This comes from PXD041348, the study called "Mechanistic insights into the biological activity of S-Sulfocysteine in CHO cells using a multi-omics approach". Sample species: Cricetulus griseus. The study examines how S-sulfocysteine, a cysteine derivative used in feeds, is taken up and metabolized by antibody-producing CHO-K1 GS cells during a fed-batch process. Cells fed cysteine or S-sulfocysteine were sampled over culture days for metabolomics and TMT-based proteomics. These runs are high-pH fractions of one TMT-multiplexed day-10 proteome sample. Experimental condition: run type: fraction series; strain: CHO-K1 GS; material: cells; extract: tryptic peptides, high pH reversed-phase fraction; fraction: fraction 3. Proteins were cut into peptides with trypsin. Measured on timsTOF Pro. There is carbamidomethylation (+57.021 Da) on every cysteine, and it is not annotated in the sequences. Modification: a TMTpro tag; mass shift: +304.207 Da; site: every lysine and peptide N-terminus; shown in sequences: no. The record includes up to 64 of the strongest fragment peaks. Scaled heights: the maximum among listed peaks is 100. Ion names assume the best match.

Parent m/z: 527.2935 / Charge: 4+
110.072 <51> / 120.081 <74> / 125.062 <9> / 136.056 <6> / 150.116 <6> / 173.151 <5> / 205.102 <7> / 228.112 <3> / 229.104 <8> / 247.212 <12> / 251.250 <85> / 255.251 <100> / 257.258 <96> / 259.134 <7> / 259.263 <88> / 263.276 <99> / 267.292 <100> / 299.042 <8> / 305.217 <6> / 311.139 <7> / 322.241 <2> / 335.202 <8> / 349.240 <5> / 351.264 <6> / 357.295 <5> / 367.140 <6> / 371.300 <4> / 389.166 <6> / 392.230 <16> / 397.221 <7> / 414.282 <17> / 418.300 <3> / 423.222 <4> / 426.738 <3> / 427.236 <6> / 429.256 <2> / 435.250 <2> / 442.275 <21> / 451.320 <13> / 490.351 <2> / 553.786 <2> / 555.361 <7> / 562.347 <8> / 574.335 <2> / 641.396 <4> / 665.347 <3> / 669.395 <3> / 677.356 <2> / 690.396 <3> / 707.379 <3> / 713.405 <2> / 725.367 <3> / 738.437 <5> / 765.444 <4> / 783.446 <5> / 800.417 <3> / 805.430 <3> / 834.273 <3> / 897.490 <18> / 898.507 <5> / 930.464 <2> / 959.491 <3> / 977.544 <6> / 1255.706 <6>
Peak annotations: 120.08 imm F; 110.07 imm H; 442.28 b1; 897.49 b5; 414.28 a1; 392.23 b4^2+; 451.32 y1; 335.20 b3^2+; 562.35 y2-NH3; 555.36 b2; 427.24 y5-NH3^2+; 305.22 cleaved tag; 783.45 b4; 765.44 b4-H2O; 641.40 a3; 669.40 b3; 553.79 b7-NH3^2+
Peptide: HINNNPEIFGSQK, probability 99%
Modified residues: only the fixed ones; Formula: C81[13C]14H150N22[15N]4O27; Calculated monoisotopic mass: 2105.1515 Da; Cleavages seen: 6 of 12; Precursor neutral mass: 2105.145 Da; Residues the ladder does not order: P6-Q12